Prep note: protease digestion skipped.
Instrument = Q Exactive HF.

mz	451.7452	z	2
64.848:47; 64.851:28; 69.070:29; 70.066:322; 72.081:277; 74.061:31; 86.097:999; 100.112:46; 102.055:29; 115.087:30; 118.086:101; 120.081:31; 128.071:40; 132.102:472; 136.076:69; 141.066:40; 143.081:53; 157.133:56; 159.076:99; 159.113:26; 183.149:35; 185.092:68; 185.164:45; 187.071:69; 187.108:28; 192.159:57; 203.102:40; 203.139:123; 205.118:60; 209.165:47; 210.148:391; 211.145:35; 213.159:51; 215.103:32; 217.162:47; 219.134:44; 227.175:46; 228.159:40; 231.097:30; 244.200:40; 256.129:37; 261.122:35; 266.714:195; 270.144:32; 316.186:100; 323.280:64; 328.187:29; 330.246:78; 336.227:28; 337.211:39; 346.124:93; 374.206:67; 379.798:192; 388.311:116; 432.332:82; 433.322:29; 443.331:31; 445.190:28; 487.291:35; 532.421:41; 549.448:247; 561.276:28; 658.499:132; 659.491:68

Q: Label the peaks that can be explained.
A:
132.102  y1
203.139  y2
231.097  b2
346.124  b3
445.190  b4
74.061  a1
203.102  a2
328.187  int DVL
72.081  imm V
86.097  imm L/I
102.055  imm E

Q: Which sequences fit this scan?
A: TEDVLAAAL (0.95)

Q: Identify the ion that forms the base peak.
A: m/z 86.097, ion imm L/I, the immonium ion of leucine or isoleucine.

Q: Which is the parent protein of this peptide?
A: GPI-anchor transamidase component PIGS (PIGS, Q96S52), residues 196 to 204.

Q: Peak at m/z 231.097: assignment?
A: m/z 231.097: b2, the first 2 residues (TE), charge 1+.

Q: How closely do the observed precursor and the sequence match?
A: The calculated value is m/z 451.7451, and the resulting error is +0.2 ppm.